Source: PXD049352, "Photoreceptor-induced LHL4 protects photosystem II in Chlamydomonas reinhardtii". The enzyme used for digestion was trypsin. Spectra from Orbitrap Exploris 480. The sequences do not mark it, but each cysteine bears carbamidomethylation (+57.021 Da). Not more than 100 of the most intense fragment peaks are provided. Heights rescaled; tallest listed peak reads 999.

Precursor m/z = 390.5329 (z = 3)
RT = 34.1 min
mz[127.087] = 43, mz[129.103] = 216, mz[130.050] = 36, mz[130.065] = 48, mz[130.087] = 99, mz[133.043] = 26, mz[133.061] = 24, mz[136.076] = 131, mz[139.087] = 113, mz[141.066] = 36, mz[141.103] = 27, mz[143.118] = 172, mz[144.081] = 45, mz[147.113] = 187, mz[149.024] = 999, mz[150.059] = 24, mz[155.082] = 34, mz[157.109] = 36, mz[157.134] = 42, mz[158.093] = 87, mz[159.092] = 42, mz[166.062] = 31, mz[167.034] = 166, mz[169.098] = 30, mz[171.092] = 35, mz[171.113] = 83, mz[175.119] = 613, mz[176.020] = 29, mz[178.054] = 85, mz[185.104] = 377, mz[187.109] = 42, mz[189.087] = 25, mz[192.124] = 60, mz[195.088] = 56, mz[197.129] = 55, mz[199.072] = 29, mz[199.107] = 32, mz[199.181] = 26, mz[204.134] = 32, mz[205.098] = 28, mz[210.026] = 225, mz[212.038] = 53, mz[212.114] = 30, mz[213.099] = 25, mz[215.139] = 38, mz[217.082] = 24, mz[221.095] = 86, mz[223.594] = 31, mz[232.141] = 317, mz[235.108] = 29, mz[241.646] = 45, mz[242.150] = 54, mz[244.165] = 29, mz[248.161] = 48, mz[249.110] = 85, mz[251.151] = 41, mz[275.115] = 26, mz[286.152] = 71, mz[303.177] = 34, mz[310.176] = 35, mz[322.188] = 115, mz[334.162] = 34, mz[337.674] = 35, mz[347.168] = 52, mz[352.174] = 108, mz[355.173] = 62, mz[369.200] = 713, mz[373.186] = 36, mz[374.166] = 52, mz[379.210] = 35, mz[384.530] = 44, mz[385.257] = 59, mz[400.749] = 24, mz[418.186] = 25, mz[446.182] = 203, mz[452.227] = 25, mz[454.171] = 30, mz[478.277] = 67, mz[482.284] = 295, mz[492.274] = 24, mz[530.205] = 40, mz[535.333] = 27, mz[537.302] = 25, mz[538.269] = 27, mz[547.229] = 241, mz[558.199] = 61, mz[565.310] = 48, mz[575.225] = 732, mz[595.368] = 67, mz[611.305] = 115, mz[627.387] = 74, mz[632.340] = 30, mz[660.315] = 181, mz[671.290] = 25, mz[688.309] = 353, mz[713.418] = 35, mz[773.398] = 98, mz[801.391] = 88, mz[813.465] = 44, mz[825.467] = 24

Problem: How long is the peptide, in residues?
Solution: Peptide length = 9 residues.

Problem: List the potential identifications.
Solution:
* RECELIHGR | 99%

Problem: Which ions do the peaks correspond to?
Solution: y1 +R at 175.119, y2 +G at 232.141, y3 +H at 369.200, y3++ at 185.104, y4 +I at 482.284, y4++ at 241.646, y5 +L at 595.368, b2 +RE at 286.152, b3 +C at 446.182, b3++ at 223.594, b4 +E at 575.225, b5 +L at 688.309, b6 +I at 801.391, y1-H2O at 157.109, y1-NH3 at 158.093, y3-NH3 at 352.174, b4-NH3 at 558.199, a3 at 418.186, a4 at 547.229, a5 at 660.315, a6 at 773.398, precursor-H2O+++ at 384.530, internal HG at 195.088, internal IH at 251.151, immonium C(cam) at 133.043

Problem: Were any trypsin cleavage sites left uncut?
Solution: Missed cleavages: 1; C-terminal to R1.

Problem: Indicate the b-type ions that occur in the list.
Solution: b2, b3, b4, b5 and b6.